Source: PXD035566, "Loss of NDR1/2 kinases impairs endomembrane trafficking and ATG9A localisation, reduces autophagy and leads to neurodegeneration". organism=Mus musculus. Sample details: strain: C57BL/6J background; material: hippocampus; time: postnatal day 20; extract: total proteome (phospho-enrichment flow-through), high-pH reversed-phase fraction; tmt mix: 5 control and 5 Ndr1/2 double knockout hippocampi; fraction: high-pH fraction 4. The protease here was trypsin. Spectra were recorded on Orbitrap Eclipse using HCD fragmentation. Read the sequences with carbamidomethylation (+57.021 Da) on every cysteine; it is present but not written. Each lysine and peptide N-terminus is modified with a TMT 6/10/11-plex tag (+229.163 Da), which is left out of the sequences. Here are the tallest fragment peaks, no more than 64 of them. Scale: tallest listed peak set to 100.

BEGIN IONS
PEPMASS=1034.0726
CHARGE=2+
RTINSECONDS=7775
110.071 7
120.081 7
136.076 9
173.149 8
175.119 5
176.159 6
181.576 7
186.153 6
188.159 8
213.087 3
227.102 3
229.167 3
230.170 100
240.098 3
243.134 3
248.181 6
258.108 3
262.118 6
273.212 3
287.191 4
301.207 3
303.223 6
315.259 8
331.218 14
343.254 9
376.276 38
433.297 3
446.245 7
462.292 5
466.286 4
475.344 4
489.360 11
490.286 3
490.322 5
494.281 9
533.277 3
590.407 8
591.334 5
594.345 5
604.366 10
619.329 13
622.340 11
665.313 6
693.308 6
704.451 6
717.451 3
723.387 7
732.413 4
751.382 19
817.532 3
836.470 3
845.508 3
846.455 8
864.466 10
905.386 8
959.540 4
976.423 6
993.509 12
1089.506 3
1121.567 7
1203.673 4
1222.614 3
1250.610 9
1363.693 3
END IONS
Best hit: TYQELEQEINTLK
Confidence: secure, 99%
Modified residues: only the fixed ones | Elemental formula: C86[13C]8H153N19[15N]2O30 | Mass error: +0.2 ppm | Intensity explained: 59% | Bonds covered: 12 of 12 | Protein: RAS guanyl-releasing protein 1 (Rasgrp1, Q9Z1S3) | Residues: 745-757 | Neutral mass: 2066.131 Da
Peak identities: cleaved tag 230.170, y1+ 376.276, b4+ 751.382, b1+ 331.218, b6+ 993.509, b3+ 622.340, y2+ 489.360, b5+ 864.466, immonium Y 136.076, b8+ 1250.610, b2+ 494.281, y3+ 590.407, b5-H2O+ 846.455, a4+ 723.387, b7+ 1121.567, y4+ 704.451, a1+ 303.223, a3+ 594.345, y8+ 1203.673, a2+ 466.286, a8+ 1222.614, y5+ 817.532, a5+ 836.470, b9+ 1363.693